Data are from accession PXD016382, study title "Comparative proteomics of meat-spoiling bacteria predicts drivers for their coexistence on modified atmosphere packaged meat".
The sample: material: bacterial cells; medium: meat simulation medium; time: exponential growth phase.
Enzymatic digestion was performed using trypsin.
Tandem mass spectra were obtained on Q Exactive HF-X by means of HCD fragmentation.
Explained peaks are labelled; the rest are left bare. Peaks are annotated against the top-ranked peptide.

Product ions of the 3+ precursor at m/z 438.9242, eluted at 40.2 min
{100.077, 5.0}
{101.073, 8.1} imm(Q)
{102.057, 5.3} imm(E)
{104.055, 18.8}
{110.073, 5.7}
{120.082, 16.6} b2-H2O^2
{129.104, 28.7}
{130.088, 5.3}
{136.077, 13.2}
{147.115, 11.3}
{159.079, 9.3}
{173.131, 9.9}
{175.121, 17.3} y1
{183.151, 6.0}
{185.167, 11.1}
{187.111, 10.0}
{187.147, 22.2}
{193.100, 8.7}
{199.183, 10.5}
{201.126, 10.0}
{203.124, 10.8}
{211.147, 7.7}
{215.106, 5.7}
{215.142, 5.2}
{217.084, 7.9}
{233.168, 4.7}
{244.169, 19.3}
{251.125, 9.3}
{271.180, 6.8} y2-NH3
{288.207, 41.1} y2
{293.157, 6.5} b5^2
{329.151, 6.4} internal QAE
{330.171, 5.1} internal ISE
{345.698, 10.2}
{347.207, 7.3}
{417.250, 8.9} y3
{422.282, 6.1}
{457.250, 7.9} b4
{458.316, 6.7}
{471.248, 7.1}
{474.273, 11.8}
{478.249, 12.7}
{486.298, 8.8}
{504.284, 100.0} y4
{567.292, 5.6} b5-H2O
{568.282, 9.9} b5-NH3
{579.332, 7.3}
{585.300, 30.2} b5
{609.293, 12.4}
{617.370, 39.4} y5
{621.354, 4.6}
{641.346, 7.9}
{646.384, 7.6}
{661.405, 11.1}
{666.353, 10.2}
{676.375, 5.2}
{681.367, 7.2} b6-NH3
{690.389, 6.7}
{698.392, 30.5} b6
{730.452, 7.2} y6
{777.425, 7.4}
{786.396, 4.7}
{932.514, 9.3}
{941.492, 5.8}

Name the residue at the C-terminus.
R, that is, arginine.

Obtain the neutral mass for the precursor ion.
From (m/z − 1.00728) × 3 we get 1313.751 Da.

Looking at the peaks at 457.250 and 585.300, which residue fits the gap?
The spacing comes out at 128.050. That corresponds to glutamine (Q), residue mass 128.059.

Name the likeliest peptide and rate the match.
1) KQAEQLISEIR	confident, 99%

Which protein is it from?
Endonuclease MutS2 (mutS2, A0AB35FXF8, Leuconostoc gelidum), residues 586 to 596 (other genes whose proteins hold it: 1).

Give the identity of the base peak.
The peak at m/z 504.284 is y4: the last 4 residues (SEIR), charge 1+.

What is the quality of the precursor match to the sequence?
The calculated m/z comes out at 438.9174, for an error of +15.5 ppm.